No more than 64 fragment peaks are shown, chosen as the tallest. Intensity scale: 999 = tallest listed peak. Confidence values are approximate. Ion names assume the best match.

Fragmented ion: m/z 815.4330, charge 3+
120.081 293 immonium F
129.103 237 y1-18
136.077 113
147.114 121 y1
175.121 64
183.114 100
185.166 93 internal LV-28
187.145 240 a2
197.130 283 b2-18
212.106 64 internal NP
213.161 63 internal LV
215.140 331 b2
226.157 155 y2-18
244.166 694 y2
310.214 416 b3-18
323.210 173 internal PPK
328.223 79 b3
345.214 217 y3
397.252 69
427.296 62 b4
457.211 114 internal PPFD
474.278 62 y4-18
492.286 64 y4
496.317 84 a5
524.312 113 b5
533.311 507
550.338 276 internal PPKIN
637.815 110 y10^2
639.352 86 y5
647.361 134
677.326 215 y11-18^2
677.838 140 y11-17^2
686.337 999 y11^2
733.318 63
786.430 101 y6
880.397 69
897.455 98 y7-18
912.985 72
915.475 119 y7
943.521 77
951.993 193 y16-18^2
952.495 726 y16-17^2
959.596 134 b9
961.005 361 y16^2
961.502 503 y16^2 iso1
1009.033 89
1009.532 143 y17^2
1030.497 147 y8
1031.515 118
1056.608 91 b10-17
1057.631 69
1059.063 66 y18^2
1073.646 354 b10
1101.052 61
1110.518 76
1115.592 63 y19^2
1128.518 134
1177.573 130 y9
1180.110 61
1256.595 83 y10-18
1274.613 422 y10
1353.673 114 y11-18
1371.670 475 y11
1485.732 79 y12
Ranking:
* ITLVN[Ammonia-loss]PPKINPPFDEFFFTPK - high
Modified residues: ammonia loss on N5; Chemical formula: C121H174N24O30; Calculated mass: 2443.2828 Da; From protein: sulfate adenylyltransferase (SAMN02745219_03055, A0A1M6L4S9); Residues: 155-175

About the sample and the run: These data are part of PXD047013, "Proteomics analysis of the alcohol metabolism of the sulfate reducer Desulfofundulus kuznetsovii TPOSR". The sample is from Desulfofundulus sp. TPOSR. Conditions of this sample: strain: TPOSR (DSM 110707); genome: GCF_011393055.1; material: cells; treatment: lactate (20 mM) as electron donor; time: mid-exponential phase. Peptides were generated by digestion with trypsin. Instrument: Orbitrap Exploris 480; fragmentation: HCD.